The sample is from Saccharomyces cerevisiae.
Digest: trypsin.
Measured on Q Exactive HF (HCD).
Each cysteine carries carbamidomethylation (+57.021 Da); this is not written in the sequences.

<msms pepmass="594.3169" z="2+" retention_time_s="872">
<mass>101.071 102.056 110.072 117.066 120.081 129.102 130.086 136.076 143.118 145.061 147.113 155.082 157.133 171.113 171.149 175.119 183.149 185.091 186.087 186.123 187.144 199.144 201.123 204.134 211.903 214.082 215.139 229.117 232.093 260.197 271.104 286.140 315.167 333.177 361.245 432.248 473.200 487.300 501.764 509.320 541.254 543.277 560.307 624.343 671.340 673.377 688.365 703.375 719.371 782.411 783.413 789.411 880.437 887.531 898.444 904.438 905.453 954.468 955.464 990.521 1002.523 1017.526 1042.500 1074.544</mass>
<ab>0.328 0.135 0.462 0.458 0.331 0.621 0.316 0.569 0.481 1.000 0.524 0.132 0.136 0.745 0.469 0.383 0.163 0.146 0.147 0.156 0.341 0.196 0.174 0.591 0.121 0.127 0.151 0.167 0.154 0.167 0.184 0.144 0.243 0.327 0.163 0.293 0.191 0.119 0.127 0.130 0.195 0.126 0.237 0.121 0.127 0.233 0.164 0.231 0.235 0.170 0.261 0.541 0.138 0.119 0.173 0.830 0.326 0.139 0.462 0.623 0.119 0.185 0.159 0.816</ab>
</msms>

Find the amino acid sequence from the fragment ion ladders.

Precursor m/z = 594.3169, charge = 2+, neutral mass = 1186.619 Da.

From the C-terminus, the y series, with water plus one proton (19.018) as its origin:
y1 147.113: +128.095 = K
y2 204.134: +57.021 = G
y3 333.177: +129.043 = E
y4 432.248: +99.071 = V
y5 560.307: +128.059 = Q
y6 688.365: +128.058 = Q
y7 789.411: +101.046 = T
y8 904.438: +115.027 = D
y9 1017.526: +113.088 = L/I
y10 1074.544: +57.018 = G
Interval from the last y ion to the full peptide (MH+): 113.08 = L/I

Record: peptide IGLDTQQVEGK, matched; mass 1186.619 Da, calculated. The masses do not tell L from I, so that choice is not read from the ladders.

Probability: 0.99
Matched peaks: y8 = 904.44, y10 = 1074.54, b2 = 171.11, y1-H2O = 129.10, y2 = 204.13, y7 = 789.41, y1 = 147.11, a2 = 143.12, immonium Q = 101.07, y3 = 333.18, y1-NH3 = 130.09, y4 = 432.25, y3-H2O = 315.17, y5 = 560.31, DTQQ internal = 473.20, y9 = 1017.53, y6 = 688.37, y2-H2O = 186.12, GLD internal = 286.14, immonium E = 102.06, y6-NH3 = 671.34, y5-NH3 = 543.28